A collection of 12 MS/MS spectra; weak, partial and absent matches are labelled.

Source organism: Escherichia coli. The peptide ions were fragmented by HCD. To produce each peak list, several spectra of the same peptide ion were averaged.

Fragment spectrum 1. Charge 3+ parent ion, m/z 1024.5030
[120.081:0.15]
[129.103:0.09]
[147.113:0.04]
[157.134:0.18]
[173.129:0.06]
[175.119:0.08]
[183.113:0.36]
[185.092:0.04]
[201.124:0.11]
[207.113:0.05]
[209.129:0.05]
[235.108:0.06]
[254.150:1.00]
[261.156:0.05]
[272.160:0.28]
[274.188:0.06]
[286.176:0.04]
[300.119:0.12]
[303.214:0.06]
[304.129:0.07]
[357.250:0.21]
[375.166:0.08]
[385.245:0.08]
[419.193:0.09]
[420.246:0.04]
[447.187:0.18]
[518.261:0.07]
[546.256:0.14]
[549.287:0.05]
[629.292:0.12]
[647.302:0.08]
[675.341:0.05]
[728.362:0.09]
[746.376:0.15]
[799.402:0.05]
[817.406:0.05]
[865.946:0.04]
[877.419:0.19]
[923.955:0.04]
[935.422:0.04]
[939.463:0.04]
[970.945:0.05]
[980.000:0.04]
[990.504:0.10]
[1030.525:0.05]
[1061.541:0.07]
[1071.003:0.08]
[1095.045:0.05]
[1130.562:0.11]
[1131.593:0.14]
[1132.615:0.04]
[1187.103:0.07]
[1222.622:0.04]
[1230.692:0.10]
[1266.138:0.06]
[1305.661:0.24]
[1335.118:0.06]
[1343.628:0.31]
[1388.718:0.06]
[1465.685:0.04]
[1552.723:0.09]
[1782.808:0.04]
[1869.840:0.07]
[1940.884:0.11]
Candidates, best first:
1. FSSAFSALAETLDN[Deamidated]QEEPEKLTIESSVK (prob. 0.60)
2. something unlisted (prob. 0.40)
Interpreted peaks:
imm F	120.081
y(1)-H2O	129.103
y(1)	147.113
a(2)	207.113
b(2)	235.108
b(3)-H2O	304.129
b(4)-H2O	375.166
y(4)	420.246
y(5)	549.287
y(16)^2	923.955
y(11)	1230.692

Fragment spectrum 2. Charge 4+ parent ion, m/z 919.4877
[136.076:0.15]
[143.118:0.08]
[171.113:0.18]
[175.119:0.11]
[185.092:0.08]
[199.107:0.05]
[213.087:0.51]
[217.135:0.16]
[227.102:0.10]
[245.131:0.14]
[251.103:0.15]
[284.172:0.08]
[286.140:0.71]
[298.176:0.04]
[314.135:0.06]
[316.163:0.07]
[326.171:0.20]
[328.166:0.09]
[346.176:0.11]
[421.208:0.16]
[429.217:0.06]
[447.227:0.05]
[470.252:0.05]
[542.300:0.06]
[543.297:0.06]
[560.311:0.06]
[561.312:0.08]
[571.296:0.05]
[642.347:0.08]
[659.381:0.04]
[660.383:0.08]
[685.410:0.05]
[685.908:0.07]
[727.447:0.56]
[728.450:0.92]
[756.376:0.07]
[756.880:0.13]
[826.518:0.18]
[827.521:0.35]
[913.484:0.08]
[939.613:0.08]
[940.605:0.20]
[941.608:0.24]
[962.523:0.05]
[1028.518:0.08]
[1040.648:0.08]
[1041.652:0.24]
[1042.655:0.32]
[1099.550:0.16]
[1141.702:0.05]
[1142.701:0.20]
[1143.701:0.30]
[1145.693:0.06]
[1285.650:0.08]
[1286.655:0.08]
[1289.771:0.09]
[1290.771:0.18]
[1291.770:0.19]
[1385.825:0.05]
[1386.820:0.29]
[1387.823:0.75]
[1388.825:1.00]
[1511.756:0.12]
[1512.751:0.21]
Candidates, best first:
1. FSVVTPQISAAGVEHLDTILQPYINVEPGRGNPR (prob. 0.60)
2. something unlisted (prob. 0.40)
Interpreted peaks:
imm Y	136.076
y(1)	175.119
y(3)-NH3^2	185.092
b(3)-H2O	316.163
y(17)^2	962.523

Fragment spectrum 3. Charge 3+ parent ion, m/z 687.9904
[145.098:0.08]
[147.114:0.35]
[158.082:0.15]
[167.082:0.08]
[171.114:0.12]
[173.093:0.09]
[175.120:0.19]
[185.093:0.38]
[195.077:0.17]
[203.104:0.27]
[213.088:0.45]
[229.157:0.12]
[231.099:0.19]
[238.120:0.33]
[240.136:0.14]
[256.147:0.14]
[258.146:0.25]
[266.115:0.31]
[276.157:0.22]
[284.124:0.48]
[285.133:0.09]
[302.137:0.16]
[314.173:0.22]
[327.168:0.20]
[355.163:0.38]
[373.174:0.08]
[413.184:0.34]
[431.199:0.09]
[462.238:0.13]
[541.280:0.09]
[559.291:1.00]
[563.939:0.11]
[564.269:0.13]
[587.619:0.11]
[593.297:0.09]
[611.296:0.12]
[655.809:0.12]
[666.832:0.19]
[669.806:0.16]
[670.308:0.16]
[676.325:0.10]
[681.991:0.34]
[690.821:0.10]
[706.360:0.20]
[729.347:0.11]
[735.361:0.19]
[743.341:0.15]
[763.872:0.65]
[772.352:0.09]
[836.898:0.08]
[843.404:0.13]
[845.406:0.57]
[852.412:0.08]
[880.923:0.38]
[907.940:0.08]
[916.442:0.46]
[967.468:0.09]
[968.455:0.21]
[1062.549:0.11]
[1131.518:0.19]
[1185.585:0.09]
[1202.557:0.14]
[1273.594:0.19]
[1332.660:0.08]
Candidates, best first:
1. ETAAYGHFGREHFPWEK (prob. 0.99)
Modifications: none
Protein: S-adenosylmethionine synthase (metK, P0A817)
Interpreted peaks:
int TA-CO	145.098
y(1)	147.114
int TA	173.093
a(2)	203.104
b(2)-H2O	213.088
b(2)	231.099
y(2)-H2O	258.146
y(2)	276.157
b(3)-H2O	284.124
int HF	285.133
b(3)	302.137
b(4)-H2O	355.163
b(4)	373.174
int PWE	413.184
y(3)	462.238
y(4)-H2O	541.280
y(4)	559.291
y(14)^3	587.619
y(9)^2	593.297
y(15)^3	611.296
y(10)^2	666.832
b(12)-H2O^2	669.806
b(12)-H2O^2 isotope	670.308
precursor-H2O^3	681.991
y(5)	706.360
y(11)^2	735.361
b(13)-H2O^2	743.341
y(12)^2	763.872
y(13)-NH3^2	836.898
y(13)^2	845.406
y(14)^2	880.923
y(15)^2	916.442
y(9)	1185.585
y(10)	1332.660

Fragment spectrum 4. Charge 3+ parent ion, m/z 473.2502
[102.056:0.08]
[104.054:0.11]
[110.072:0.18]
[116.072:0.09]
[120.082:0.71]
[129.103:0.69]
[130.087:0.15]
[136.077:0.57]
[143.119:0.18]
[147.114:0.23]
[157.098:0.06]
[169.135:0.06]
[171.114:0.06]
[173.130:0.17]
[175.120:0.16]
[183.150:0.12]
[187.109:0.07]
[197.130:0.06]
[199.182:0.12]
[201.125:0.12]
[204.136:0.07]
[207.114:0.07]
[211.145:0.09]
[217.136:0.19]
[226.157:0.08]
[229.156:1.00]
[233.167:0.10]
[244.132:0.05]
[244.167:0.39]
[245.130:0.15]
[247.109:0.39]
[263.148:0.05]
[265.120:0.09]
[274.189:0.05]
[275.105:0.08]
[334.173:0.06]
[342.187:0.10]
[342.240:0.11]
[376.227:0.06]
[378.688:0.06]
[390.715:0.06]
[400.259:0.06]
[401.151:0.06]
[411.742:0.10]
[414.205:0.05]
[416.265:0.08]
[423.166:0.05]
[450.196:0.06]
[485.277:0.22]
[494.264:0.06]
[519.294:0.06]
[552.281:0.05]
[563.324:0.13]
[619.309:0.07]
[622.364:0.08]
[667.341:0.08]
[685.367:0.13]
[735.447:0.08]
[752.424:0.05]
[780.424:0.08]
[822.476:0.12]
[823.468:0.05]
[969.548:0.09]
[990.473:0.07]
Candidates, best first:
1. EYGVFSLKEFAK (prob. 0.99)
Modifications: none
Interpreted peaks:
a(1)	102.056
imm F	120.082
y(1)-H2O	129.103
y(1)-NH3	130.087
imm Y	136.077
y(1)	147.114
y(2)-NH3	201.125
a(2)	265.120
b(2)-H2O	275.105
int VFS	334.173
y(7)^2	411.742
y(8)^2	485.277
y(4)	494.264
y(10)^2	563.324
y(5)	622.364
y(6)	735.447
y(7)	822.476
y(7) isotope	823.468
y(8)	969.548

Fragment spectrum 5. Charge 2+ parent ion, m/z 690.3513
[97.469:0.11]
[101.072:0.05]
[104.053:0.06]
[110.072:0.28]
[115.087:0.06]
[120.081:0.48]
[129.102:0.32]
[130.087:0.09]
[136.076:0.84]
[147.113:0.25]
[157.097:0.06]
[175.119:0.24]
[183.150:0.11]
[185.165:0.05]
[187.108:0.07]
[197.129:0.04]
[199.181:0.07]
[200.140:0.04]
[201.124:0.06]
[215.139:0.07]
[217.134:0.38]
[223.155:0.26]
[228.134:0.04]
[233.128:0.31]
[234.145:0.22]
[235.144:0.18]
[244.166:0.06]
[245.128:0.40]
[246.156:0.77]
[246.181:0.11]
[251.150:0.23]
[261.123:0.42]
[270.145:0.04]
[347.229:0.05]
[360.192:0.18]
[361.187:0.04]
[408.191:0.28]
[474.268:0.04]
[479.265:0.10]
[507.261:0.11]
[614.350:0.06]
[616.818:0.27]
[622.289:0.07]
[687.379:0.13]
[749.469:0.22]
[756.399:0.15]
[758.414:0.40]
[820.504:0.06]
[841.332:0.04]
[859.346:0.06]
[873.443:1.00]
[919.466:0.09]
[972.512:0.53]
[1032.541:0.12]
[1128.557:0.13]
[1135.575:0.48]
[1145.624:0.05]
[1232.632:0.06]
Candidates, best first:
1. FPYVN[Deamidated]ANVIDAR (prob. 0.99)
Modifications: deamidation on N5
Protein: 2',3'-cyclic-nucleotide 2'-phosphodiesterase/3'-nucleotidase (cpdB, P08331)
Interpreted peaks:
imm F	120.081
imm Y	136.076
y(1)	175.119
a(2)	217.134
int PY-CO	233.128
b(2)	245.128
y(2)	246.156
int PY	261.123
int PYV	360.192
y(3)	361.187
b(3)	408.191
y(4)	474.268
a(4)	479.265
b(4)	507.261
y(11)^2	616.818
b(5)	622.289
y(6)	687.379
y(7)	758.414
y(8)	873.443
y(9)	972.512
y(10)	1135.575
y(11)	1232.632

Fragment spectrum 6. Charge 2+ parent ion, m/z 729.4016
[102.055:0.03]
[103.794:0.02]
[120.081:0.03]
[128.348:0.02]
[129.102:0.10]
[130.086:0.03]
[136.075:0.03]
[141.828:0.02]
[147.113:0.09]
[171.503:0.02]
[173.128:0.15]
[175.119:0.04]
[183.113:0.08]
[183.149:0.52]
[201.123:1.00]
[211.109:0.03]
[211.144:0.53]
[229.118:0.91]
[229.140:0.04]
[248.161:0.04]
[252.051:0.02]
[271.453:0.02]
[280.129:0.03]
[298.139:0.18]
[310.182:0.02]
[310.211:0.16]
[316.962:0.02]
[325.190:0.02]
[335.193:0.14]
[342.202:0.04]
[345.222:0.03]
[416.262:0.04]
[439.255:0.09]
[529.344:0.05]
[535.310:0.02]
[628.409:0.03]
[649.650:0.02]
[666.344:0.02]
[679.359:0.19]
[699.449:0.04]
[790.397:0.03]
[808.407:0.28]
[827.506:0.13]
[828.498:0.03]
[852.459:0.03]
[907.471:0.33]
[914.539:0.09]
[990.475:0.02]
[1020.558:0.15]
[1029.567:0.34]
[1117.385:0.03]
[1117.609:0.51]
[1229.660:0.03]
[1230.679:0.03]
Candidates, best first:
1. EVSLN[Deamidated]SGAAVLAGLR (prob. 0.99)
Modifications: deamidation on N5
Protein: D-alanine--D-alanine ligase B (ddlB, P07862)
Interpreted peaks:
a(1)	102.055
y(1)	175.119
a(2)	201.123
b(2)-H2O	211.109
b(2)	229.118
b(3)-H2O	298.139
y(3)	345.222
y(4)	416.262
y(5)	529.344
y(6)	628.409
y(7)	699.449
y(9)	827.506
y(9) isotope	828.498
y(10)	914.539
y(11)	1029.567

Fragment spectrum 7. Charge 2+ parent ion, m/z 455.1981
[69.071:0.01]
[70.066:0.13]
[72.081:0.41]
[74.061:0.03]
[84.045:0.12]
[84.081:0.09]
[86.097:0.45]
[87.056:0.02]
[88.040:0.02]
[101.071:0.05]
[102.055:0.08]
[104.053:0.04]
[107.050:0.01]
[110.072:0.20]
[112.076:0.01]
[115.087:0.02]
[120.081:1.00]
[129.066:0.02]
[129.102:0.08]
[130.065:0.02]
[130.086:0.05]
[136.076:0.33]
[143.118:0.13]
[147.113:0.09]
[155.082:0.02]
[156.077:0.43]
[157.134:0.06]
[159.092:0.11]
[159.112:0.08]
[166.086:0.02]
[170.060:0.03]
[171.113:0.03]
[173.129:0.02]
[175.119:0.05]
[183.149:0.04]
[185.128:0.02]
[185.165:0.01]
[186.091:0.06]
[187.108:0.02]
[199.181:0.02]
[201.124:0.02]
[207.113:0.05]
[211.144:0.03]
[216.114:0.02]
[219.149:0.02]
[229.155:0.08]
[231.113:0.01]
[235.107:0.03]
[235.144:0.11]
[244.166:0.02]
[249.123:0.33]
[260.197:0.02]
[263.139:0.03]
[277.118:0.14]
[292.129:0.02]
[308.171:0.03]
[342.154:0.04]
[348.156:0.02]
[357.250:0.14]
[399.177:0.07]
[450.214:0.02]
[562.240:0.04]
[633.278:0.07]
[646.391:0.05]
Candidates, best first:
1. FEAYGWH (prob. 0.99)
Modifications: none
Protein: Transketolase 1 (tktA, P27302)
Interpreted peaks:
imm E-H2O	84.045
imm E	102.055
imm H	110.072
imm F	120.081
imm Y	136.076
y(1)	156.077
imm W	159.092
int AY-CO	207.113
int AY	235.107
a(2)	249.123
b(2)	277.118
int AYG	292.129
y(2)	342.154
b(3)	348.156
y(3)	399.177
y(4)	562.240
y(5)	633.278

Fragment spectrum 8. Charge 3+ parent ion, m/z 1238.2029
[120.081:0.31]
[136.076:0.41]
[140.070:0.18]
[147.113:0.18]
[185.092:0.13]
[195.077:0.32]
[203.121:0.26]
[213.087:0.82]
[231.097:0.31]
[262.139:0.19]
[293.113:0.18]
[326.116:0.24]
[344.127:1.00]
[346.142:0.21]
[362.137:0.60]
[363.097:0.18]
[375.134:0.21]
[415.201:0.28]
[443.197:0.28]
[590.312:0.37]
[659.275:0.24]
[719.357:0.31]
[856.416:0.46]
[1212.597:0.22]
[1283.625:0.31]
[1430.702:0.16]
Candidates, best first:
1. ETMVDTYESC[Carbamidomethyl]DVLADFYDQFADQLHESQLDK (prob. 0.90)
Modifications: carbamidomethylation on C10
Interpreted peaks:
imm F	120.081
imm Y	136.076
y(1)	147.113
b(2)-H2O	213.087
b(2)	231.097
y(2)	262.139
int YE	293.113
b(3)-H2O	344.127
int MVD	346.142
b(3)	362.137
int SC[Carbamidomethyl]D	363.097
int C[Carbamidomethyl]DV	375.134
b(4)-H2O	443.197
y(5)	590.312
b(6)-H2O	659.275
y(6)	719.357
y(7)	856.416
y(10)	1212.597
y(11)	1283.625
y(12)	1430.702

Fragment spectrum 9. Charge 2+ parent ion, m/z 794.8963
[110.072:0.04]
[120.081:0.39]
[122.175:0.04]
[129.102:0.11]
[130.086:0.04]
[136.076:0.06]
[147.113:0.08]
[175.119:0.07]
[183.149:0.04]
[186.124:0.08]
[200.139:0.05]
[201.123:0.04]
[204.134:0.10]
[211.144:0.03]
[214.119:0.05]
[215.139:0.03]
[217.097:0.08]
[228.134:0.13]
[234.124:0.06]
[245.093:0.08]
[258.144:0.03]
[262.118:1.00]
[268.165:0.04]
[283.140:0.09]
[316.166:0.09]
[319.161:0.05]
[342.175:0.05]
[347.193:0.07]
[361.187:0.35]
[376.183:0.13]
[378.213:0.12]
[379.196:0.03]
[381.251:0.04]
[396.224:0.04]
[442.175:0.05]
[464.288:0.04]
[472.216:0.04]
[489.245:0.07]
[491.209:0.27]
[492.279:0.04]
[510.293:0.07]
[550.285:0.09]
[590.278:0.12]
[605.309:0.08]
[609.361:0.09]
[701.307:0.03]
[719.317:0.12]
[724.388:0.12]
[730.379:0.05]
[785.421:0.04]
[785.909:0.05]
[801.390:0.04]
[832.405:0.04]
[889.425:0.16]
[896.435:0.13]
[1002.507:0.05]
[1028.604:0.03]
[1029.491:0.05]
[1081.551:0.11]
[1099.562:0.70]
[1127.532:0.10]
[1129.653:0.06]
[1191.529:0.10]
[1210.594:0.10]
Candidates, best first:
1. FNVQ[Deamidated]PLGIEVN[Deamidated]GN[Deamidated]GK (prob. 0.95)
Modifications: deamidation on Q4, deamidation on N11 and deamidation on N13
Protein: Glutamate synthase [NADPH] small chain (gltD, P09832)
Interpreted peaks:
imm F	120.081
y(1)-H2O	129.102
y(1)-NH3	130.086
y(1)	147.113
int PL-CO	183.149
y(2)-H2O	186.124
y(2)	204.134
int PL	211.144
int NV	214.119
a(2)	234.124
b(2)-NH3	245.093
b(2)	262.118
int PLG	268.165
y(3)	319.161
b(3)	361.187
y(4)	376.183
int PLGI	381.251
b(4)-H2O	472.216
y(5)	491.209
int PLGIE	510.293
y(11)^2	550.285
y(6)	590.278
int PLGIEV	609.361
y(7)-H2O	701.307
y(7)	719.317
y(8)	832.405
y(9)	889.425
y(10)	1002.507
b(10)-NH3	1081.551
y(11)	1099.562
y(12)-H2O	1210.594

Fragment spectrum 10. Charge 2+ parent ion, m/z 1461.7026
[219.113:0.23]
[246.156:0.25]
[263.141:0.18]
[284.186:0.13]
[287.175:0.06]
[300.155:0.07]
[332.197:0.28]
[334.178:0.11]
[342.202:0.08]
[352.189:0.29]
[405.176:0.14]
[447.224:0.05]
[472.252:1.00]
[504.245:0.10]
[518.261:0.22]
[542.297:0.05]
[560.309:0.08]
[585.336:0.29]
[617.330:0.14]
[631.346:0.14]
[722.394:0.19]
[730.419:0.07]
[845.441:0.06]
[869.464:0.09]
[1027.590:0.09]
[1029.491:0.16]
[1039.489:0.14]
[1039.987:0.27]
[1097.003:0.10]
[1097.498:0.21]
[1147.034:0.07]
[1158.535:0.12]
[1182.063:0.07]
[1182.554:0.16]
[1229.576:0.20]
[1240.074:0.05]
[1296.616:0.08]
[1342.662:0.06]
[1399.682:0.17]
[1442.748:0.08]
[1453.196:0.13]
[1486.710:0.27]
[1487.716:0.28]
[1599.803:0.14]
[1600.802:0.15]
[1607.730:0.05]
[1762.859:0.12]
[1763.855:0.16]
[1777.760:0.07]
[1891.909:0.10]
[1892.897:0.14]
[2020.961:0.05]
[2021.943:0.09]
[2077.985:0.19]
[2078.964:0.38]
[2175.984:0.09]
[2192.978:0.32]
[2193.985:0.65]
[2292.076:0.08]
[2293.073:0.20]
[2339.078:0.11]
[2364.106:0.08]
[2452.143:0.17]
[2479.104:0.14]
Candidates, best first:
1. FAIIDAVN[Deamidated]GEEYLSGLAEC[Carbamidomethyl]FHLPEAR (prob. 0.99)
Modifications: deamidation on N8 and carbamidomethylation on C19
Protein: Acetate kinase (ackA, P0A6A3)
Interpreted peaks:
b(2)	219.113
y(2)	246.156
int IDA	300.155
b(3)	332.197
int IID	342.202
y(4)	472.252
b(5)-H2O	542.297
b(5)	560.309
y(5)	585.336
b(6)	631.346
y(6)	722.394
b(7)	730.419
b(8)	845.441
y(7)	869.464
y(8)	1029.491
y(18)^2	1039.489
y(18)^2 isotope	1039.987
y(19)^2	1097.003
y(19)^2 isotope	1097.498
y(9)	1158.535
y(21)^2	1182.063
y(21)^2 isotope	1182.554
y(10)	1229.576
y(11)	1342.662
y(12)	1399.682
precursor-NH3^2	1453.196
y(13)	1486.710
y(13) isotope	1487.716
y(14)	1599.803
y(14) isotope	1600.802
y(15)	1762.859
y(15) isotope	1763.855
y(16)	1891.909
y(16) isotope	1892.897
y(17)	2020.961
y(17) isotope	2021.943
y(18)	2077.985
y(18) isotope	2078.964
y(19)-NH3	2175.984
y(19)	2192.978
y(19) isotope	2193.985
y(20)	2292.076
y(20) isotope	2293.073

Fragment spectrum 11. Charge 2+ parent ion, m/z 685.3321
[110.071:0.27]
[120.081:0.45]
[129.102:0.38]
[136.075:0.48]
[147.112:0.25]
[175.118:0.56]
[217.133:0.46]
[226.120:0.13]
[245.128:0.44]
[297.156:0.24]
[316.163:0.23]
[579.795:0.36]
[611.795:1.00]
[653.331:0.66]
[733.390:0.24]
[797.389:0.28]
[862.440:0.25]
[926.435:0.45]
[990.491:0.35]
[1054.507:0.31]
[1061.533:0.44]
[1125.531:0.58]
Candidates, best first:
1. FPAQEQM[Oxidation]TFVR (prob. 0.99)
Modifications: oxidation on M7
Protein: DNA ligase (ligA, P15042)
Interpreted peaks:
imm F	120.081
y(1)	175.118
a(2)	217.133
b(2)	245.128
int PAQ	297.156
b(3)	316.163
y(10)-CH4SO^2	579.795
y(10)^2	611.795
precursor-CH4SO^2	653.331
y(6)-CH4SO	733.390
y(6)	797.389
y(7)-CH4SO	862.440
y(7)	926.435
y(8)-CH4SO	990.491
y(8)	1054.507
y(9)-CH4SO	1061.533
y(9)	1125.531

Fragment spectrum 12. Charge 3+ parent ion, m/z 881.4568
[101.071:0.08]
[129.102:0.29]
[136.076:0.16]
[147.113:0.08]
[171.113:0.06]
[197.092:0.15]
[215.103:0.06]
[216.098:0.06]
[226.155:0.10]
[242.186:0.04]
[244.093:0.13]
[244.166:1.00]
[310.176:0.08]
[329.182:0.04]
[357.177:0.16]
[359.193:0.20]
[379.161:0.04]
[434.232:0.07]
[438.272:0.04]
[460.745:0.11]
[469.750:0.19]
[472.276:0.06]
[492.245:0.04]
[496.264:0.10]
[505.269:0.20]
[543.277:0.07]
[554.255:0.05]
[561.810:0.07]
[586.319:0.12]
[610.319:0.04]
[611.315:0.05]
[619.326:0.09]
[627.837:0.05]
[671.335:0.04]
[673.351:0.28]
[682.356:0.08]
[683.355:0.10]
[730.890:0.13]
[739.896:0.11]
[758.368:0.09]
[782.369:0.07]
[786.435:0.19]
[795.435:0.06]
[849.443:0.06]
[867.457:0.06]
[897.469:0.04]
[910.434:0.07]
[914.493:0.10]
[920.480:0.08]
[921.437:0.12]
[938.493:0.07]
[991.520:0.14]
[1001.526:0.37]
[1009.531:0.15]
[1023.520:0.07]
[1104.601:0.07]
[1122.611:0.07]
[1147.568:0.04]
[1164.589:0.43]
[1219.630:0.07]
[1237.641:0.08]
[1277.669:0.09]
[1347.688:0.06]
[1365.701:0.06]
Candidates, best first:
1. EVPPGPFTIADLQLSGSGSDLDVSIK (prob. 0.55)
2. something unlisted (prob. 0.45)
Interpreted peaks:
imm Q	101.071
y(1)-H2O	129.102
y(1)	147.113
y(2)-H2O	242.186
b(9)-H2O	920.480
b(9)	938.493
b(10)-H2O	991.520
b(10)	1009.531
y(12)	1164.589
b(12)-H2O	1219.630
b(12)	1237.641
y(13)	1277.669
b(13)-H2O	1347.688
b(13)	1365.701